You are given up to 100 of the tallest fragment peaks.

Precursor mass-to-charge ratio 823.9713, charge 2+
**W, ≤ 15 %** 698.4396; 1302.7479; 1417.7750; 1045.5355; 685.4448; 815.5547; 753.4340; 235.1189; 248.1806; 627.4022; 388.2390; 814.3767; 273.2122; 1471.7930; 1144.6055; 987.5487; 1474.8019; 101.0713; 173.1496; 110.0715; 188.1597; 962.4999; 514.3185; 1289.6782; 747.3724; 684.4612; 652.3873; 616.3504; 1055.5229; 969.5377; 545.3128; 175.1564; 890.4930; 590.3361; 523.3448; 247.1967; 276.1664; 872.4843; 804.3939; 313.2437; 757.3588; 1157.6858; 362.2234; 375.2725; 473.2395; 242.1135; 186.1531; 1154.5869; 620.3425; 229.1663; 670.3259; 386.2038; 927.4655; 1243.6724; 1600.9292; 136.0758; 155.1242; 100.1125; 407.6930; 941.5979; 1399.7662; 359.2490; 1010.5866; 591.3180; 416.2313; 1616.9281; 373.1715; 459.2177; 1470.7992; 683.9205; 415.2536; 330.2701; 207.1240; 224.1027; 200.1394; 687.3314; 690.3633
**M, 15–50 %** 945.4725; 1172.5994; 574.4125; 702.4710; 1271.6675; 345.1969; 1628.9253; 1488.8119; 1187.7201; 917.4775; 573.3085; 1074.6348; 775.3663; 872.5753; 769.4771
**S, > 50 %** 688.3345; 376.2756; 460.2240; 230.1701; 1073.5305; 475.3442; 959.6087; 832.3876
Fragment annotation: 376.2756 -> y1 +K(tmt), 475.3442 -> y2 +V, 574.4125 -> y3 +V, 702.4710 -> y4 +Q, 815.5547 -> y5 +I, 872.5753 -> y6 +G, 959.6087 -> y7 +S, 1074.6348 -> y8 +D, 1187.7201 -> y9 +L, 1302.7479 -> y10 +D, 345.1969 -> b1 +(tmt)-D, 460.2240 -> b2 +D, 573.3085 -> b3 +L, 688.3345 -> b4 +D, 775.3663 -> b5 +S, 832.3876 -> b6 +G, 945.4725 -> b7 +I, 1073.5305 -> b8 +Q, 1172.5994 -> b9 +V, 1271.6675 -> b10 +V, 359.2490 -> y1-NH3, 684.4612 -> y4-H2O, 685.4448 -> y4-NH3, 941.5979 -> y7-H2O, 670.3259 -> b4-H2O, 757.3588 -> b5-H2O, 814.3767 -> b6-H2O, 927.4655 -> b7-H2O, 1055.5229 -> b8-H2O, 1154.5869 -> b9-H2O, 545.3128 -> a3, 747.3724 -> a5, 804.3939 -> a6, 917.4775 -> a7, 1045.5355 -> a8, 1144.6055 -> a9, 1243.6724 -> a10, 373.1715 -> int LDSG, 386.2038 -> int SGIQ, 101.0713 -> immonium Q, 230.1701 -> cleaved tag
Peptide: (tmt)-DDLDSGIQVVK(tmt) 99%
Modifications: a TMT 6/10/11-plex tag on the N-terminus and a TMT 6/10/11-plex tag on K11
Molecular formula: C66[13C]8H125N15[15N]2O24
Calculated monoisotopic mass: 1645.9292 Da
Precursor error: -0.7 ppm
Cleavages seen: 10 of 10
Source protein: Molybdopterin molybdenumtransferase (moeA, P65407)
Organism: Staphylococcus aureus
Precursor neutral mass: 1645.928 Da
Order not shown by the fragments: none

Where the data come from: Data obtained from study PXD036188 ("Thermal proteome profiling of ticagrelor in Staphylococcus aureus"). Sample: Staphylococcus aureus. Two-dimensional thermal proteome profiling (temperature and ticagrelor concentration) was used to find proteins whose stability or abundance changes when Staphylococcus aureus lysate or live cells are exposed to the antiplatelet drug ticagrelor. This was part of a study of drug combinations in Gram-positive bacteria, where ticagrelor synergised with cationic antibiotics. Recorded for this sample: tmt mix: ticagrelor doses and temperatures (2D thermal proteome profiling). The protein sample was treated with trypsin for digestion. Note that the instrument was Q Exactive.